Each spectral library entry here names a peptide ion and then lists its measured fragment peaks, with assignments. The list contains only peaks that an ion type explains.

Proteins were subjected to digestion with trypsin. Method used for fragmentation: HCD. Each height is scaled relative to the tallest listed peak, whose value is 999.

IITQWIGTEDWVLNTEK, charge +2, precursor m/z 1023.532
(147.113, 306) [y1+]
(159.092, 569) [immonium W]
(199.181, 999) [a2+]
(227.175, 639) [b2+]
(258.141, 139) [y2-H2O+]
(276.156, 117) [y2+]
(310.212, 219) [b3-H2O+]
(311.172, 126) [int. LNT-H2O]
(325.188, 197) [int. ITQ-H2O]
(329.185, 119) [int. LNT]
(343.199, 139) [int. ITQ]
(377.202, 193) [y3+]
(401.180, 126) [int. DWV]
(416.192, 340) [int. TQW]
(474.223, 143) [y4-NH3+]
(491.247, 366) [y4+]
(604.330, 512) [y5+]
(703.403, 170) [y6+]
(889.477, 146) [y7+]
(1291.620, 263) [y11+]
Confidence: 0.99

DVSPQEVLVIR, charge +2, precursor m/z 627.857
(101.071, 661) [immonium Q]
(102.055, 266) [immonium E]
(112.087, 121) [immonium R-NH3]
(158.092, 112) [y1-NH3+]
(175.119, 760) [y1+]
(187.107, 999) [a2+]
(215.102, 325) [b2+]
(288.202, 206) [y2+]
(355.161, 169) [int. PQE]
(387.271, 253) [y3+]
(500.355, 164) [y4+]
(599.424, 207) [y5+]
(728.467, 317) [y6+]
(839.501, 119) [y7-NH3+]
(856.524, 216) [y7+]
(953.582, 205) [y8+]
Confidence: 0.99

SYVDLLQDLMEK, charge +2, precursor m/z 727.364
(101.071, 72) [immonium Q]
(102.055, 83) [immonium E]
(104.053, 50) [immonium M]
(129.102, 336) [y1-H2O+]
(130.086, 85) [y1-NH3+]
(136.075, 452) [immonium Y]
(147.112, 122) [y1+]
(223.107, 999) [a2+]
(251.102, 228) [b2+]
(258.144, 97) [y2-H2O+]
(276.154, 65) [y2+]
(328.188, 53) [int. VDL]
(342.200, 36) [int. DLL]
(357.176, 190) [int. LQD]
(407.195, 55) [y3+]
(520.280, 37) [y4+]
(635.305, 32) [y5+]
Confidence: 0.99

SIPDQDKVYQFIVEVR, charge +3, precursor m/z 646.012
(136.076, 463) [immonium Y]
(158.092, 106) [y1-NH3+]
(173.129, 999) [a2+]
(175.119, 313) [y1+]
(185.092, 153) [int. PD-CO]
(185.164, 40) [int. IV-CO]
(201.123, 128) [b2+]
(213.087, 196) [int. PD]
(213.160, 31) [int. IV]
(229.117, 65) [int. VE]
(233.165, 55) [int. FI-CO]
(244.093, 98) [int. DQ]
(244.129, 79) [int. DK]
(257.160, 87) [y2-NH3+]
(261.159, 49) [int. FI]
(274.187, 538) [y2+]
(292.129, 84) [int. YQ]
(341.146, 123) [int. PDQ]
(343.198, 34) [int. DKV]
(359.119, 67) [int. DQD]
(372.190, 31) [int. QDK]
(403.230, 113) [y3+]
(439.201, 36) [int. YQF]
(454.230, 47) [int. IPDQ]
(456.172, 198) [int. PDQD]
(502.299, 304) [y4+]
(584.267, 75) [int. PDQDK]
(615.382, 221) [y5+]
(683.334, 61) [int. PDQDKV]
(762.452, 303) [y6+]
(873.483, 74) [y7-NH3+]
(890.510, 149) [y7+]
(1053.573, 364) [y8+]
(1152.642, 181) [y9+]
(1280.742, 66) [y10+]
(1395.774, 49) [y11+]
Confidence: 0.99